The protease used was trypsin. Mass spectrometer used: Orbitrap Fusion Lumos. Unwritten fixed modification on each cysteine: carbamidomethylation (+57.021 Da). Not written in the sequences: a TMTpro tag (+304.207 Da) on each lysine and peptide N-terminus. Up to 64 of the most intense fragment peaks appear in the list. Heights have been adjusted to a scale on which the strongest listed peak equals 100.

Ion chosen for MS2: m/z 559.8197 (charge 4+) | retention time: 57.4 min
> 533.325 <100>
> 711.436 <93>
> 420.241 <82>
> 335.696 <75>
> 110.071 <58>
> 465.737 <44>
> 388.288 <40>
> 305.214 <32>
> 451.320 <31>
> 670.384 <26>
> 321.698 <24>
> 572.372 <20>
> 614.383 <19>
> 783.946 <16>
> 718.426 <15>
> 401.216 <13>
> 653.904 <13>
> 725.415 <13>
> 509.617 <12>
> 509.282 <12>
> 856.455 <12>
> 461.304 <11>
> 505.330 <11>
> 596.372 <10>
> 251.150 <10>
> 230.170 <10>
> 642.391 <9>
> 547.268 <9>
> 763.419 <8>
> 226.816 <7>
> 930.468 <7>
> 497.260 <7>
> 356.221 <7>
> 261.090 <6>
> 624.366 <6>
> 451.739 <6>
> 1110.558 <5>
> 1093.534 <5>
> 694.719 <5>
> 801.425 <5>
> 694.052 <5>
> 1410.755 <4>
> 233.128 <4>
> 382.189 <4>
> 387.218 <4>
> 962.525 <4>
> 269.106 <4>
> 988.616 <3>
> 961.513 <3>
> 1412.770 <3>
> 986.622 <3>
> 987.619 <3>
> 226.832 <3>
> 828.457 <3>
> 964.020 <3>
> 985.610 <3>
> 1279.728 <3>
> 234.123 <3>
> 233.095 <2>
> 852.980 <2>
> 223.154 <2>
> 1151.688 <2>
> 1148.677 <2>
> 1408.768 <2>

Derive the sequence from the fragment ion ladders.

The precursor appears at m/z 559.8197 with charge 4+; its neutral mass is 2235.250 Da.

Starting from water plus a proton (19.018), the y series reads from the C-terminus:
y1 451.320: +432.302 = K(+304.21)
y2 614.383: +163.063 = Y
y3 711.436: +97.053 = P
From the last y ion to the intact peptide (MH+): 1524.82 = a gap, left open

b ions: N-terminus first, starting mass one proton (1.007):
b1 420.241: +419.234 = D with the terminal +304.21
b2 533.325: +113.084 = L/I
b3 670.384: +137.059 = H
b4 801.425: +131.041 = M
b5 930.468: +129.043 = E
b6 1093.534: +163.066 = Y

b 1093.534 plus y 711.436 differs from the neutral mass plus two protons by 432.29 = K(+304.21)

The peptide DLHMEYKPYK is the match, with a theoretical mass of 2235.254 Da. Note that the steps do not separate L from I.

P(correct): 99%
Fragment assignments:
533.33,b2
711.44,y3
420.24,b1
335.70,b3++
110.07,imm(H)
465.74,b5++
305.21,intact tag
451.32,y1
670.38,b3
572.37,y4++
614.38,y2
783.95,y7++
718.43,y6++
401.22,b4++
653.90,y5++
725.42,internal-EYK
509.62,b7+++ iso1
509.28,b7+++
856.46,internal-MEYK
505.33,a2
596.37,y2-H2O
251.15,internal-LH
642.39,a3
547.27,b6++
763.42,b7++
930.47,b5
356.22,y3++
261.09,internal-ME
1093.53,b6
801.43,b4
382.19,internal-LHM
269.11,internal-HM
233.10,internal-ME-CO
223.15,internal-LH-CO